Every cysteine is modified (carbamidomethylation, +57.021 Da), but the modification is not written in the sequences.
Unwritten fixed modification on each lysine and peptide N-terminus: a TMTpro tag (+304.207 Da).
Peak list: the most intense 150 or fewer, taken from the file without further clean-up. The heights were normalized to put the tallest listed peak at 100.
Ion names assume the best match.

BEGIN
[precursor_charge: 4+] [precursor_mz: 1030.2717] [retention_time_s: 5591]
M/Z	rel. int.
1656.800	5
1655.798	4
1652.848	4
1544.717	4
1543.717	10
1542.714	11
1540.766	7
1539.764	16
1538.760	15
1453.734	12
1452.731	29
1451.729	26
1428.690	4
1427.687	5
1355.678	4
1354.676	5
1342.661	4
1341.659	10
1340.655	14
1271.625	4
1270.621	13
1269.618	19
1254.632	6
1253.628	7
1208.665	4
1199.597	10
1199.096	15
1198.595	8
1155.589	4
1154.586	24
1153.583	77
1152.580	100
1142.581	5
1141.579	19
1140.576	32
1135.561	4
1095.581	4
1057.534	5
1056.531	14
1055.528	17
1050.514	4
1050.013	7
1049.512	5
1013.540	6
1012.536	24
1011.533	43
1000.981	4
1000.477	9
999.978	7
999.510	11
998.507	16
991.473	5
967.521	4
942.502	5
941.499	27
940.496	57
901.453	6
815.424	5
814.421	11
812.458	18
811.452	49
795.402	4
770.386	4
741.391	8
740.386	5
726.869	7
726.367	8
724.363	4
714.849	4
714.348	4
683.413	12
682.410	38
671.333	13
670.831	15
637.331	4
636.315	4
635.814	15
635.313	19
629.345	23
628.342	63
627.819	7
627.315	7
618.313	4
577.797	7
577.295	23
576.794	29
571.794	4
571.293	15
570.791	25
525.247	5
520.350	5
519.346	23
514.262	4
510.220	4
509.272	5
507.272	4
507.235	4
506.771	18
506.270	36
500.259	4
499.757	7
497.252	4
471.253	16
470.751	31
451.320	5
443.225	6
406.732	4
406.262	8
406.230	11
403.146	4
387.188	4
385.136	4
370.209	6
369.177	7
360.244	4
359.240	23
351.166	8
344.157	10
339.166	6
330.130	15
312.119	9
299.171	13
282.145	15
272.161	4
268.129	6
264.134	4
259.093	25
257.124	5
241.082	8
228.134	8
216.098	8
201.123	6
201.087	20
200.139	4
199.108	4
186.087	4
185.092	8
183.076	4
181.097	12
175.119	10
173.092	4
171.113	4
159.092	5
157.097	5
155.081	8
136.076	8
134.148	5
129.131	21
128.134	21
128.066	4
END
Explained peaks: 128.134 = reporter | 129.131 = reporter | 134.148 = reporter | 136.076 = Imm-Y | 155.081 = internal PG | 157.097 = internal SP-CO | 159.092 = Imm-W | 171.113 = internal VA | 173.092 = internal EA-CO | 175.119 = y1 | 181.097 = internal PT-H2O | 183.076 = internal EA-H2O | 185.092 = internal SP | 186.087 = internal AN | 199.108 = internal PT | 200.139 = internal QV-CO | 201.087 = internal EA | 201.123 = internal IS | 216.098 = internal SQ | 228.134 = internal QV | 241.082 = internal EE-H2O | 257.124 = internal QQ | 259.093 = internal EE | 272.161 = internal AIS | 299.171 = internal QVA | 312.119 = internal EEA-H2O | 330.130 = internal EEA | 339.166 = internal PGPS | 344.157 = internal SQQ | 359.240 = y3 | 360.244 = y3 isotope | 370.209 = internal ANLA | 387.188 = internal ASDI | 403.146 = internal EASD | 406.262 = b1 | 443.225 = internal SQQV | 499.757 = y9++ | 500.259 = y9++ isotope | 514.262 = y5-NH3 | 519.346 = b2 | 520.350 = b2 isotope | 525.247 = internal PGPSW | 576.794 = y11++ | 577.295 = y11++ isotope | 577.797 = y11++ 2nd isotope | 618.313 = y12-H2O++ | 627.315 = y12++ | 627.819 = y12++ isotope | 628.342 = y6 | 629.345 = y6 isotope | 682.410 = b3 | 683.413 = b3 isotope | 726.367 = y14++ | 726.869 = y14++ isotope | 811.452 = b4 | 812.458 = b4 isotope | 814.421 = y7 | 815.424 = y7 isotope | 901.453 = y8 | 940.496 = b5 | 941.499 = b5 isotope | 942.502 = b5 2nd isotope | 998.507 = y9 | 999.510 = y9 isotope | 1011.533 = b6 | 1012.536 = b6 isotope | 1013.540 = b6 2nd isotope | 1055.528 = y10 | 1056.531 = y10 isotope | 1057.534 = y10 2nd isotope | 1135.561 = y11-NH3 | 1140.576 = b7 | 1141.579 = b7 isotope | 1142.581 = b7 2nd isotope | 1152.580 = y11 | 1153.583 = y11 isotope | 1154.586 = y11 2nd isotope | 1155.589 = y11 3rd isotope | 1253.628 = y12 | 1254.632 = y12 isotope | 1269.618 = b8 | 1270.621 = b8 isotope | 1271.625 = b8 2nd isotope | 1340.655 = b9 | 1341.659 = b9 isotope | 1342.661 = b9 2nd isotope | 1354.676 = y13 | 1355.678 = y13 isotope | 1427.687 = b10 | 1428.690 = b10 isotope | 1451.729 = y14 | 1452.731 = y14 isotope | 1453.734 = y14 2nd isotope | 1538.760 = y15 | 1539.764 = y15 isotope | 1540.766 = y15 2nd isotope | 1542.714 = b11 | 1543.717 = b11 isotope | 1544.717 = b11 2nd isotope | 1655.798 = b12 | 1656.800 = b12 isotope
Possible sequences:
  TLYEEAEEASDISQQVANLAISPTTPGPSWPGDALR | 0.99
Modified residues: only the fixed ones
Molecular formula: C174[13C]7H282N44[15N]2O63
Calculated monoisotopic mass: 4117.0452 Da
Error: +3.0 ppm
Intensity explained: 77%
Bonds covered: 24 of 35
Protein: Neurochondrin (Ncdn, Q9Z0E0)
Protein positions: 427-462
Order taken from the database: S13-I21, P31-D33, A34-L35

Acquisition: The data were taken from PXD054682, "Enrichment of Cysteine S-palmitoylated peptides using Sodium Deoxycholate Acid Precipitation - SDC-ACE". Species in the dataset: Acyrthosiphon pisum and Mus musculus. Experimental condition: material: tissue membrane protein fraction (pooled TMT mix of six tissues); tmt channels: kidney, heart, brain, liver, brown adipose tissue, white adipose tissue (2 replicates each), tissue mixture; extract: SDC-ACE enriched de-palmitoylated peptides; method: TMTpro labelling, high pH RP fractionation, Orbitrap Exploris 480, HCD; fraction: high pH fraction 04. The protease used was trypsin. Dissociation method: HCD.